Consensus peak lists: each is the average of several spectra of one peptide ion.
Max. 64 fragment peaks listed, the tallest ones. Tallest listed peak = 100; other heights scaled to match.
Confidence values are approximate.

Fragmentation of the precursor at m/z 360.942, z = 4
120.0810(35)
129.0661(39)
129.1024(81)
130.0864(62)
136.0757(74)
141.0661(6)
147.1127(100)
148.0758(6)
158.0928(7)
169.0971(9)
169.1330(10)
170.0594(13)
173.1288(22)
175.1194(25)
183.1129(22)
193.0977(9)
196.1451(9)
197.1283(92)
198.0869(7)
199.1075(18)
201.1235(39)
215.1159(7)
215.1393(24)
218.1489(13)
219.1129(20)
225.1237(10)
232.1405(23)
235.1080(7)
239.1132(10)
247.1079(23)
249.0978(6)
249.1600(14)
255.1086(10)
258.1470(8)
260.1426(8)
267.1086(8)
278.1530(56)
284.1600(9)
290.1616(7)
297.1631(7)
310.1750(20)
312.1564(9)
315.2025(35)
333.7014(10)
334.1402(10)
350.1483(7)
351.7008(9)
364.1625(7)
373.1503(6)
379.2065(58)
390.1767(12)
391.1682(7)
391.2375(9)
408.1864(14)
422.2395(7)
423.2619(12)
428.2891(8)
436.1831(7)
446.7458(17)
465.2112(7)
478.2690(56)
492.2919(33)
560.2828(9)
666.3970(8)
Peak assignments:
147.1127 → y(1)
129.1024 → y(1)-H2O
136.0757 → Imm-Y
130.0864 → y(1)-NH3
201.1235 → y(2)-NH3
129.0661 → b(2)
315.2025 → y(3)
446.7458 → y(8)++
408.1864 → a(5)
218.1489 → y(2)
255.1086 → b(4)-H2O
333.7014 → y(6)++
666.3970 → y(6)
428.2891 → y(4)
436.1831 → b(5)
198.0869 → b(3)-H2O
364.1625 → int PEH
465.2112 → int PEHT
Suggested sequence: GASGYLPEHTLPAK
Match probability: 99%
Formula: C65H101N17O20 | Monoisotopic mass: 1439.7409 Da | Intensity explained: 40% | Backbone bonds with an ion: 8 of 13 | Protein match: Glycerophosphodiester phosphodiesterase, periplasmic (glpQ, P09394) | Protein positions: 38-51 | Residues whose order the peaks leave open: G1-A2, S3-Y5, P7-E8, H9-T10

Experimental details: Sample from Escherichia coli. Fragmentation mode: HCD.